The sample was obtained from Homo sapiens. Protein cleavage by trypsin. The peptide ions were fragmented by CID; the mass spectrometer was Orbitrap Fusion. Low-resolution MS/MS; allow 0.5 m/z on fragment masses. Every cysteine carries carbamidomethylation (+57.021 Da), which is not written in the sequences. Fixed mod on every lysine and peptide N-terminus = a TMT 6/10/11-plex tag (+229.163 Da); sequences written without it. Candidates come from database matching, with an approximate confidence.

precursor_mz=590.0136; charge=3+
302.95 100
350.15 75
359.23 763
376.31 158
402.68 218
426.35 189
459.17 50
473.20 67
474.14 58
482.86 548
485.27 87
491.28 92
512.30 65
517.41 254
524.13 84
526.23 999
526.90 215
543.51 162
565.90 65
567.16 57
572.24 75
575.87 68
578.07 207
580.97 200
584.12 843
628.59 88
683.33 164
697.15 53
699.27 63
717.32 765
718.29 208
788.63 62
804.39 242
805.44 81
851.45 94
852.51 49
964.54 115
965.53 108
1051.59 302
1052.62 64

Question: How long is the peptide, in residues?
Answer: Residues: 13.

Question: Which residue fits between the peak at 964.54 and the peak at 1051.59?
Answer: The gap is 87.05, which matches serine (S), residue mass 87.03.

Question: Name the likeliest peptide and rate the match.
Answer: AALPTPALSPEDK, 99%

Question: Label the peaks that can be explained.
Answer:
526.23	b9(2+)
584.12	parent-H2O(3+)
717.32	y4
359.23	y4(2+) or y1-NH3
482.86	b8(2+)
1051.59	b9
517.41	b9-H2O(2+)
804.39	y5
402.68	y5(2+)
718.29	y4+i
426.35	b7(2+)
683.33	b5
543.51	y8(2+)
376.31	y1
964.54	b8
851.45	b7
491.28	y2
485.27	b3
805.44	y5+i
473.20	y2-H2O
565.90	b10-H2O(2+)
1052.62	b9+i
459.17	y6(2+)
852.51	b7+i

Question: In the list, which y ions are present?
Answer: y1, y2, y4, y5, y6 and y8.

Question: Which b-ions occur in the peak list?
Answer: b3, b5, b7, b8 and b9.

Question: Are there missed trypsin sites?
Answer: Missed sites: 0.